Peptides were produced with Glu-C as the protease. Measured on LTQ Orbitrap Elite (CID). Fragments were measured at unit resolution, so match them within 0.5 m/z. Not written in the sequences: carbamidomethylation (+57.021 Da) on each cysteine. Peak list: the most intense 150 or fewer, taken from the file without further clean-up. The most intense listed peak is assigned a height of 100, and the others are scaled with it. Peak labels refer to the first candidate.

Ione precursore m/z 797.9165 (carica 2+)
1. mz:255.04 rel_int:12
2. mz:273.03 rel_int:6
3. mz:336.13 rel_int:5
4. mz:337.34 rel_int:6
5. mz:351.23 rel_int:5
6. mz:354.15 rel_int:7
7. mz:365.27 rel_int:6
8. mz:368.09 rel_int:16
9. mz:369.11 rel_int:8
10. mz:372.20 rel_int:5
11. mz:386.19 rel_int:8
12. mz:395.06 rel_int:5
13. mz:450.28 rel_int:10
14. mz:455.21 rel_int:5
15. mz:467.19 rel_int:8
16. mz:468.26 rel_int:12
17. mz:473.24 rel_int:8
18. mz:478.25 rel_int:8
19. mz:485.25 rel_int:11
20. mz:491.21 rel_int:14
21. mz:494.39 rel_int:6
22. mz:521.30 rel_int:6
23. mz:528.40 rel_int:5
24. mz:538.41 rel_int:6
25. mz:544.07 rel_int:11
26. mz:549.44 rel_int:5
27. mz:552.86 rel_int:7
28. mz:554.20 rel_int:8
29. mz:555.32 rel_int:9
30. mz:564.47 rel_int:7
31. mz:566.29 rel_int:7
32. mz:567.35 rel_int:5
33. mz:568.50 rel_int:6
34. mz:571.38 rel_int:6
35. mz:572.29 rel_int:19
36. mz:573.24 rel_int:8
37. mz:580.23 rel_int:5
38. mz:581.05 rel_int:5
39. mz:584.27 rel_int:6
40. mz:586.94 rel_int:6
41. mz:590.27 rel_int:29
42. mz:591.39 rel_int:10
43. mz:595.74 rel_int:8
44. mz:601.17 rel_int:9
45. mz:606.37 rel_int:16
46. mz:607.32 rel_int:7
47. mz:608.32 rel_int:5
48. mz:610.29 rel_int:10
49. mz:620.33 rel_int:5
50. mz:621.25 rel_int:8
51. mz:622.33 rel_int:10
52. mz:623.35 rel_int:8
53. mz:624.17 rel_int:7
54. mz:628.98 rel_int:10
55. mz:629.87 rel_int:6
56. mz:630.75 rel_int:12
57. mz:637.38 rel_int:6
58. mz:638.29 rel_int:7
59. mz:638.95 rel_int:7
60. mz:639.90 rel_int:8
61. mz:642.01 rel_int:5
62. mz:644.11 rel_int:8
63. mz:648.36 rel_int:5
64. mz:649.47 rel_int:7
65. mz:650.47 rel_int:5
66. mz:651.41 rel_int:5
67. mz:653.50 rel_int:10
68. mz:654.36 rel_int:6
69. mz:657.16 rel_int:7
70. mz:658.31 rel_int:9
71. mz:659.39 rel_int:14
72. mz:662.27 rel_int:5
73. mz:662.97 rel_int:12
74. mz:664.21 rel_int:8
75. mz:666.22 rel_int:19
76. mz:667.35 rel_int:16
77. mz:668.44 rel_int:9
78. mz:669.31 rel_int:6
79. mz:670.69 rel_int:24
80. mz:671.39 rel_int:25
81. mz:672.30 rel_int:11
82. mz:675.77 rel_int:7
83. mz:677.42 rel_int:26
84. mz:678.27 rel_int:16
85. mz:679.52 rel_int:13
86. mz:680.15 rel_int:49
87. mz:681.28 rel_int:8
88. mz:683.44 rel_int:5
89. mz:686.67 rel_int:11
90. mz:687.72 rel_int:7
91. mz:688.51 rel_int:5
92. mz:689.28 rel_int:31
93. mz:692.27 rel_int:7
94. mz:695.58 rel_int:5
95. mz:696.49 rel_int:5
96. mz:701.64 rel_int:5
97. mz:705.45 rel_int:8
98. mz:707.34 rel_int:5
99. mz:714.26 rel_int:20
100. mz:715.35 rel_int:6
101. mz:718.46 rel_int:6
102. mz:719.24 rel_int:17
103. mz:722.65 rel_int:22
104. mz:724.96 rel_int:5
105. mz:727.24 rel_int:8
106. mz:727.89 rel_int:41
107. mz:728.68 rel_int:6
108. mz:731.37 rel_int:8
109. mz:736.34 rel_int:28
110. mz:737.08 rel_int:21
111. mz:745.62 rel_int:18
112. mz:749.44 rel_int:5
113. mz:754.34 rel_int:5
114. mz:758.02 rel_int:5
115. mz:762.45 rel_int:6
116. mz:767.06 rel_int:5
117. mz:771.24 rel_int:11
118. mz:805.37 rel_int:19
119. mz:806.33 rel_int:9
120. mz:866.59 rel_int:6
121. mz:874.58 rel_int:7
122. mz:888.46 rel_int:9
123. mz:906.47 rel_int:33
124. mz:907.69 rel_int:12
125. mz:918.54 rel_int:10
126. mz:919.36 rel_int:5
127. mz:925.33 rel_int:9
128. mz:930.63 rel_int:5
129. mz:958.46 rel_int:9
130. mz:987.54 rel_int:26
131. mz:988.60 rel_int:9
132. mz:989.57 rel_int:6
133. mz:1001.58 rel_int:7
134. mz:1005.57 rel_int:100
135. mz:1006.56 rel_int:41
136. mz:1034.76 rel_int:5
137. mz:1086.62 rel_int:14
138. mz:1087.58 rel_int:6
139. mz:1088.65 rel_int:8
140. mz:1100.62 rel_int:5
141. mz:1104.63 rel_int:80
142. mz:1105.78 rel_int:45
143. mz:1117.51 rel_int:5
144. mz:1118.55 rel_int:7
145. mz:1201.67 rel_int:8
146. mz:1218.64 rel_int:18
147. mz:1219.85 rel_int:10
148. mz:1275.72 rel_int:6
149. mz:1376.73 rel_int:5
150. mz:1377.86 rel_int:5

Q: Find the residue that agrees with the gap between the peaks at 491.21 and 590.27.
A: Difference 99.06, in line with valine (V) (residue mass 99.07).

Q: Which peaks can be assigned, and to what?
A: b9+ 1005.57; b10+ 1104.63; b10+ isotope 1105.78; b9+ isotope 1006.56; b8+ 906.47; y7+ 689.28; y6+ 590.27; b9-H2O+ 987.54; b6+ 677.42; y7-H2O+ 671.39; y6-H2O+ 572.29; b7+ 805.37; b11+ 1218.64; b5+ 606.37; y5+ 491.21; b10-H2O+ 1086.62; b6-H2O+ 659.39; y7-H2O+ isotope 672.30; y9+ 918.54; a4+ 450.28; y6+ isotope 591.39; b9-H2O+ isotope 988.60; b7+ isotope 806.33; b8-H2O+ 888.46; b4+ 478.25; b11-NH3+ 1201.67; y5-H2O+ 473.24; b5+ isotope 607.32; b12+ 1275.72; b13+ 1376.73; b13+ isotope 1377.86; y11-NH3+ 1100.62; y9+ isotope 919.36

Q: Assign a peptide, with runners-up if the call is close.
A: LGFCKAQTVVNGTLS - confident

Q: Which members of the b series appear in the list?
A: b4, b5, b6, b7, b8, b9, b10, b11, b12 and b13.

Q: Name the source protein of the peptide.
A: tRNA-aminoacylation cofactor arc1 (SPAC30C2.04, Q9P6K7), residues 436 to 450.

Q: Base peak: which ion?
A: You are looking at b9+ at m/z 1005.57, which corresponds to the first 9 residues (LGFCKAQTV), charge 1+.